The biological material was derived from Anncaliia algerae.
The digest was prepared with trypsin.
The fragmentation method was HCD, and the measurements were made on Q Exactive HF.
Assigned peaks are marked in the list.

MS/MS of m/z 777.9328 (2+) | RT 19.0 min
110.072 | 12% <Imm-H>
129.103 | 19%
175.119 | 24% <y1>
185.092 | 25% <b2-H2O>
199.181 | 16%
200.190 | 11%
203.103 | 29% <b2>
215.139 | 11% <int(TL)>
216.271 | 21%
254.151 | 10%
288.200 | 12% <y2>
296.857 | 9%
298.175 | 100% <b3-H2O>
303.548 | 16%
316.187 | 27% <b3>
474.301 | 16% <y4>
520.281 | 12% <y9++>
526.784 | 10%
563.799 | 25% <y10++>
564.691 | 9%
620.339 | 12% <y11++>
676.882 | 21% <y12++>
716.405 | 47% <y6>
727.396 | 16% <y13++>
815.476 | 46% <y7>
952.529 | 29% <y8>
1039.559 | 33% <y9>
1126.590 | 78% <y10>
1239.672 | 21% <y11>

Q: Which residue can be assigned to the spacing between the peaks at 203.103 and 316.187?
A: Here the gap is 113.084, a match for leucine or isoleucine (L/I) with its residue mass of 113.084.

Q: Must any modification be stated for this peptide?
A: No.

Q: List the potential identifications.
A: TTLISSHVNQSVIR
Conf.: 0.99
Not ruled out: none

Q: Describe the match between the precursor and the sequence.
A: Error -1.0 ppm vs. calculated m/z 777.9336.

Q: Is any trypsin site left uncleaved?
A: No site was missed.

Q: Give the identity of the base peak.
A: You are looking at b3-H2O at m/z 298.175, which corresponds to the first 3 residues (TTL), charge 1+ after loss of water.

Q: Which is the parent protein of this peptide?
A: 60S ribosomal protein L3 (H312_03065, A0A059EXY0), residues 103 to 116.